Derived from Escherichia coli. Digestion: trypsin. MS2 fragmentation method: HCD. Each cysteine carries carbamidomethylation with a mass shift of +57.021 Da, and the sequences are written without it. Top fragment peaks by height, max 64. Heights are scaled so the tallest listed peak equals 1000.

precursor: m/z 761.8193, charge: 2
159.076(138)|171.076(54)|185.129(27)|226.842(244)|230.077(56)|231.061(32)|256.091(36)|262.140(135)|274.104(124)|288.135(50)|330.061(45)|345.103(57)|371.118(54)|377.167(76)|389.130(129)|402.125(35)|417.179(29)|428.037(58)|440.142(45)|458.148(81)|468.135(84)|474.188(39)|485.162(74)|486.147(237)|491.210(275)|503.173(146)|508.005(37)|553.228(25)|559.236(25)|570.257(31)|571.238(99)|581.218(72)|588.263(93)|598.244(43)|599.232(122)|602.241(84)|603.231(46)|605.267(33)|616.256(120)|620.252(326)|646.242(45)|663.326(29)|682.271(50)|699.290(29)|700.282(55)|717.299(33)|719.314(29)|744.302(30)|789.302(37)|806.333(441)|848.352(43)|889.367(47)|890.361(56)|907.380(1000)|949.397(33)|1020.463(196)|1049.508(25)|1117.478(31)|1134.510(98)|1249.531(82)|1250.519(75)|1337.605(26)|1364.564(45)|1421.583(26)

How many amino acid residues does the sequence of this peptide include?
Number of residues: 13.

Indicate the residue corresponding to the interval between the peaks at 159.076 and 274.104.
The peaks are 115.028 apart, matching aspartate (D) with residue mass 115.027.

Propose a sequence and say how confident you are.
TGDDNITWENDDK (confidence 0.99)

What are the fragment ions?
159.08: b2
230.08: internal DN
231.06: internal DD
256.09: b3-H2O
262.14: y2
274.10: b3
288.14: internal TW
345.10: internal DDN
371.12: b4-H2O
377.17: y3
389.13: b4
402.13: internal GDDN
417.18: internal TWE
474.19: y4-NH3
485.16: b5-H2O
486.15: b5-NH3
491.21: y4
503.17: b5
588.26: a6
598.24: b6-H2O
599.23: b6-NH3
602.24: y5-H2O
603.23: y5-NH3
616.26: b6
620.25: y5
699.29: b7-H2O
700.28: b7-NH3
717.30: b7
789.30: y6-NH3
806.33: y6
889.37: y7-H2O
890.36: y7-NH3
907.38: y7
1020.46: y8
1117.48: y9-NH3
1134.51: y9
1249.53: y10
1364.56: y11
1421.58: y12

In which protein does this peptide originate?
LPS-assembly protein LptD (lptD, Q8XA13), residues 590 to 602.